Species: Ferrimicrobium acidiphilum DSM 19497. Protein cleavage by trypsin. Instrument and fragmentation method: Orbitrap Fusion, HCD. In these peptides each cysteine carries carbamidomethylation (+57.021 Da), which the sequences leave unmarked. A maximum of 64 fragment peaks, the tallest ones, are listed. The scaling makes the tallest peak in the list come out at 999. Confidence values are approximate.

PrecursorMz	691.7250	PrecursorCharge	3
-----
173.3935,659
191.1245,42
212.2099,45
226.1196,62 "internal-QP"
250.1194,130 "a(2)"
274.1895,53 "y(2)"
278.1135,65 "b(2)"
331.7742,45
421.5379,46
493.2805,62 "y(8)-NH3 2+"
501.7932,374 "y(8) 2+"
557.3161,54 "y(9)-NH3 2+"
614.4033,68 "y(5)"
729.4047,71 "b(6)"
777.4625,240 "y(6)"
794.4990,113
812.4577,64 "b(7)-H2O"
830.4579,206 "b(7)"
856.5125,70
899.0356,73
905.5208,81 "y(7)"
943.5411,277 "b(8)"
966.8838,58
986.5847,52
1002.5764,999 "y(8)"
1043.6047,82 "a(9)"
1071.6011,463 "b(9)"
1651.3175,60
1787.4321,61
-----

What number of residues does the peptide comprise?
The peptide is 17 residues long.

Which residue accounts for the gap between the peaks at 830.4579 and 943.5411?
The residue mass of leucine or isoleucine (L/I) is 113.0841, which matches the gap of 113.0832.

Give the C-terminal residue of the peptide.
Arginine, R.

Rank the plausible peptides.
NYVRPVTLQPQYNLLVR
Match confidence: 0.99

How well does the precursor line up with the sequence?
Calc. m/z 691.7250, error 0.0 ppm.